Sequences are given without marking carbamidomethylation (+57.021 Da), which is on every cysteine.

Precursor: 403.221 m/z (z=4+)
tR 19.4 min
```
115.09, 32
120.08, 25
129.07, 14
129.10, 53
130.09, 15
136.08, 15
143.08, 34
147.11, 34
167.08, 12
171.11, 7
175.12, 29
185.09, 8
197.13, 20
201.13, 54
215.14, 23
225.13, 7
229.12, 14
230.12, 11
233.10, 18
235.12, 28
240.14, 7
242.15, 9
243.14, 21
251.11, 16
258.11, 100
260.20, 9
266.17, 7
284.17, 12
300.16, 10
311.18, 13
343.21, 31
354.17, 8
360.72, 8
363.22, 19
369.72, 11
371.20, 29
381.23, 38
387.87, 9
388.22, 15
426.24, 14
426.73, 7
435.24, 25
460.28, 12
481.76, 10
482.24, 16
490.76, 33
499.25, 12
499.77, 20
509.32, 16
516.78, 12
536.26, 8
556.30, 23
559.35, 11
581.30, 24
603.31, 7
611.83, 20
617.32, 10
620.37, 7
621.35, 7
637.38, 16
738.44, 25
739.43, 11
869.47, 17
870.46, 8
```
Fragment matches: a2 (115.09) | y1-H2O (129.10) | y1-NH3 (130.09) | b2 (143.08) | y1 (147.11) | int(DL-CO) (201.13) | int(LE-CO) (215.14) | int(LE-H2O) (225.13) | int(DL) (229.12) | a3 (230.12) | int(MT) (233.10) | int(PH) (235.12) | int(LQ) (242.15) | int(LE) (243.14) | b3 (258.11) | y2 (284.17) | int(ADL) (300.16) | y6-H2O^2+ (360.72) | y3-H2O (363.22) | y6^2+ (369.72) | b4 (371.20) | y3 (381.23) | y7-H2O^2+ (426.24) | y7-NH3^2+ (426.73) | y7^2+ (435.24) | y8-H2O^2+ (490.76) | b5 (499.25) | y8^2+ (499.77) | y4 (509.32) | y9^2+ (556.30) | y10-NH3^2+ (611.83) | y5-NH3 (620.37) | y5 (637.38) | y6 (738.44) | y7 (869.47)
Putative peptide: AADLQLEMTQKPHK [99%]
Calculated monoisotopic mass: 1608.8294 Da | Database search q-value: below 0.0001 | Protein match: Branched-chain-amino-acid aminotransferase, mitochondrial (BCAT2, O15382) | Precursor neutral mass: 1608.855 Da

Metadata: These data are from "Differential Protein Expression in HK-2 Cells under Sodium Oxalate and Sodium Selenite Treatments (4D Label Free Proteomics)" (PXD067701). Organism: Homo sapiens. Experimental condition: strain: HK-2; material: cells; treatment: sodium oxalate. Peptides were produced with trypsin as the protease. Fragment spectra were generated by HCD and measured on Q Exactive.